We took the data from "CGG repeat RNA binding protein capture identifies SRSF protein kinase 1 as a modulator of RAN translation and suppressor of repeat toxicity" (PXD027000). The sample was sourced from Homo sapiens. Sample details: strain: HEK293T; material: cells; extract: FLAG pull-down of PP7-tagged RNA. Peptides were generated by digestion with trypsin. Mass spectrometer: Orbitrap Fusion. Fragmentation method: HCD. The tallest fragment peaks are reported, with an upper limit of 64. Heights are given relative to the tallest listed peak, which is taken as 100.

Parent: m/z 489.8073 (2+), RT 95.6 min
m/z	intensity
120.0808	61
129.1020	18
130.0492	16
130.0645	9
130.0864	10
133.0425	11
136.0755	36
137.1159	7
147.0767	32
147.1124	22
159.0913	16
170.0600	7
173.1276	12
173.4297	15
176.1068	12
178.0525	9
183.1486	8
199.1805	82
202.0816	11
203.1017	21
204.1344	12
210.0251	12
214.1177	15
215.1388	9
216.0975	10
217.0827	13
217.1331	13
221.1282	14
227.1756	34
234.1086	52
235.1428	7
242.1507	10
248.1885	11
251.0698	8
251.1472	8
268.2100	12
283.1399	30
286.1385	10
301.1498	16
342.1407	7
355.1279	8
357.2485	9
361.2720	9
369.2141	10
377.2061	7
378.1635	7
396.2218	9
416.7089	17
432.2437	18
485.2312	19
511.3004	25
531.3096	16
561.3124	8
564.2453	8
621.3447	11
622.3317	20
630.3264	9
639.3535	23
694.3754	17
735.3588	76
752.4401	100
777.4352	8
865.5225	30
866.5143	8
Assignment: LLLQNELK(+8), firm, 99%
Mods: a heavy SILAC label on K8
Formula: C38[13C]6H79N9[15N]2O13
Calculated monoisotopic mass: 977.6001 Da
Intensity explained: 30%
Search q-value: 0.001
From protein: Rho-associated protein kinase 1 (ROCK1, Q13464)
Location: 784-791
Organism: Homo sapiens
What each peak is: [(137.1159, "y1-H2O"), (199.1805, "a2"), (227.1756, "b2"), (268.2100, "y2"), (511.3004, "y4"), (621.3447, "y5-H2O"), (622.3317, "y5-NH3"), (639.3535, "y5"), (694.3754, "b6-NH3"), (752.4401, "y6"), (865.5225, "y7")]